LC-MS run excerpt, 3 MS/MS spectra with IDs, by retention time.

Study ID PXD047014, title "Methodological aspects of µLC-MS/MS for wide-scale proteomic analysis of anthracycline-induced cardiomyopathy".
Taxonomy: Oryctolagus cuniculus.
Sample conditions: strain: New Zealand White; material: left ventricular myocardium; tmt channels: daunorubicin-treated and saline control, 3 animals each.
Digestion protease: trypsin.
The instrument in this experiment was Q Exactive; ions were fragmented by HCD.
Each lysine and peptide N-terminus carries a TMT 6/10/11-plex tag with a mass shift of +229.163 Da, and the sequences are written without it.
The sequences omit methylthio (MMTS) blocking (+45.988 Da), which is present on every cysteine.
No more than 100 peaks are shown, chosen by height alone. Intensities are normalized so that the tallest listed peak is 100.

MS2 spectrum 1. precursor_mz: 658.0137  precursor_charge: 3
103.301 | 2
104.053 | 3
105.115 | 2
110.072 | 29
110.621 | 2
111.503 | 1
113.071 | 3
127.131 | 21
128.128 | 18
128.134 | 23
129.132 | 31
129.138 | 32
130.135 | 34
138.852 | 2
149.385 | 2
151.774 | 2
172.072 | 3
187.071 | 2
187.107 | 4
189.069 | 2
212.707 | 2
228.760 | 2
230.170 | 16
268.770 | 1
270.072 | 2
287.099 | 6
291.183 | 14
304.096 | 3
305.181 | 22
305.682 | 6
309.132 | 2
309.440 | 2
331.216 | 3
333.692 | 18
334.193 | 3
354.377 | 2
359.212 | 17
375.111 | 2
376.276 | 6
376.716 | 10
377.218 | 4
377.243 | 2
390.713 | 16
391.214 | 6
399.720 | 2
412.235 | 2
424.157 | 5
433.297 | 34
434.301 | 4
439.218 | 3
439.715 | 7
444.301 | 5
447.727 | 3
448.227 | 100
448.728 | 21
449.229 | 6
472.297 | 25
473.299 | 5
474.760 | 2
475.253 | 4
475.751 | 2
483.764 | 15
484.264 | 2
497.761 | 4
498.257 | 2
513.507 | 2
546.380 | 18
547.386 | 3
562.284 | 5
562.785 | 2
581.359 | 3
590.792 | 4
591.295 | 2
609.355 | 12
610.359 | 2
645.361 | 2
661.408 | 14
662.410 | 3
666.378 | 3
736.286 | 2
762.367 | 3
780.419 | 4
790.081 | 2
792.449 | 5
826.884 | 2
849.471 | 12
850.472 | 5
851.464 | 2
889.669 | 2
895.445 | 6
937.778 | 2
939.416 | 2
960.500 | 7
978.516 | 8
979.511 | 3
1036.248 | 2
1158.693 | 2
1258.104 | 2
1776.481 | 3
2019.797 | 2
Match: EIHGNDVEGMDLGK
Confidence in the match: 0.99
Not ruled out: nothing close
Modified residues: only the fixed ones | Error: +2.8 ppm | Bond coverage: 13 of 13
Marked peaks:
448.23  b6++
130.14  tag reporter
433.30  y2
129.14  tag reporter
129.13  tag reporter
110.07  H immonium
472.30  b2
128.13  tag reporter
305.18  b3++
127.13  tag reporter
448.73  b6++ isotope
333.69  b4++
128.13  tag reporter
546.38  y3
359.21  b1
230.17  tag ion
390.71  b5++
661.41  y4
849.47  y6
609.36  b3
978.52  y7
439.72  b6-NH3++
960.50  y7-H2O
305.68  b3++ isotope
376.28  y1
287.10  int GND
449.23  b6++ 2nd isotope
391.21  b5++ isotope
895.45  b6
792.45  y5
562.28  b8++
424.16  int HGND
850.47  y6 isotope
473.30  b2 isotope
444.30  a2
434.30  y2 isotope
497.76  b7++
590.79  b9++
780.42  b5
581.36  a3
331.22  a1
334.19  b4++ isotope
304.10  int GMD
662.41  y4 isotope
547.39  y3 isotope
666.38  b4
172.07  int GN
439.22  b6-H2O++
979.51  y7 isotope
104.05  M immonium
591.30  b9++ isotope
309.13  int HGN
562.79  b8++ isotope
187.07  int EG
610.36  b3 isotope
189.07  int GM

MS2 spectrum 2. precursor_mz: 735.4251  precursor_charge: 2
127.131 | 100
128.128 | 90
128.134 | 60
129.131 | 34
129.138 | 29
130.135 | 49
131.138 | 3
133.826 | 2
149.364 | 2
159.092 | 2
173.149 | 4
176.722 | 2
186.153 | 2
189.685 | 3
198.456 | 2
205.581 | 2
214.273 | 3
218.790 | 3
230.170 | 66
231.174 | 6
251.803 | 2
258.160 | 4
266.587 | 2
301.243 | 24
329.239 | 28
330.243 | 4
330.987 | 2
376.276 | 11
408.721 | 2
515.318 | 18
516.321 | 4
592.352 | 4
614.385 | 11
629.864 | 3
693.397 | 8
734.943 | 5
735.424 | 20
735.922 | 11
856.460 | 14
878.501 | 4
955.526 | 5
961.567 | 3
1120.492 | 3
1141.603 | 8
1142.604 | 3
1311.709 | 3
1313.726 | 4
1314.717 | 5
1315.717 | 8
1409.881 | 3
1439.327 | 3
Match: VWVYTSEK
Confidence in the match: 0.99
Not ruled out: nothing close
Modified residues: only the fixed ones | Error: +1.7 ppm | Bond coverage: 6 of 7
Marked peaks:
127.13  tag reporter
128.13  tag reporter
230.17  tag ion
128.13  tag reporter
130.14  tag reporter
129.13  tag reporter
129.14  tag reporter
329.24  b1
301.24  a1
735.42  parent++
515.32  b2
856.46  y5
614.39  b3
376.28  y1
735.92  parent++ isotope
1141.60  y7
693.40  y4
231.17  tag ion isotope
955.53  y6
878.50  b5
592.35  y3
516.32  b2 isotope
330.24  b1 isotope
1142.60  y7 isotope
131.14  tag reporter
159.09  W immonium

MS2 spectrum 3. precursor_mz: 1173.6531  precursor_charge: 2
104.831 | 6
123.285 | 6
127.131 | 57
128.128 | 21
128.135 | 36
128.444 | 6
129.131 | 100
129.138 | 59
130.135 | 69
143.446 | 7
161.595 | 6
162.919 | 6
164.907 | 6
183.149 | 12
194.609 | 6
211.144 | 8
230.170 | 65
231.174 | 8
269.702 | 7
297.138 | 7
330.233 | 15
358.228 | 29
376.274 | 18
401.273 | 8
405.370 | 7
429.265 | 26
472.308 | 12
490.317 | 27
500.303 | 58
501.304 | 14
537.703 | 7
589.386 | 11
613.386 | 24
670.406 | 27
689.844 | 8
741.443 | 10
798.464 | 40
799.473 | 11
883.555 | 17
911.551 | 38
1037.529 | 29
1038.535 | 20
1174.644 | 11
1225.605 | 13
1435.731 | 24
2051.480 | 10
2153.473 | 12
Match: QAALGAGLPISTPCTTVNK
Confidence in the match: 0.99
Not ruled out: nothing close
Modified residues: only the fixed ones | Error: +2.7 ppm | Bond coverage: 13 of 18
Marked peaks:
129.13  tag reporter
130.14  tag reporter
230.17  tag ion
129.14  tag reporter
500.30  b3
127.13  tag reporter
798.46  b7
911.55  b8
128.14  tag reporter
1037.53  y7
358.23  b1
670.41  b5
490.32  y2
429.27  b2
613.39  b4
128.13  tag reporter
1038.54  y7 isotope
376.27  y1
883.56  a8
330.23  a1
501.30  b3 isotope
1225.61  y9
183.15  int LP-CO
472.31  a3
799.47  b7 isotope
589.39  y3
741.44  b6
231.17  tag ion isotope
401.27  a2
211.14  int LP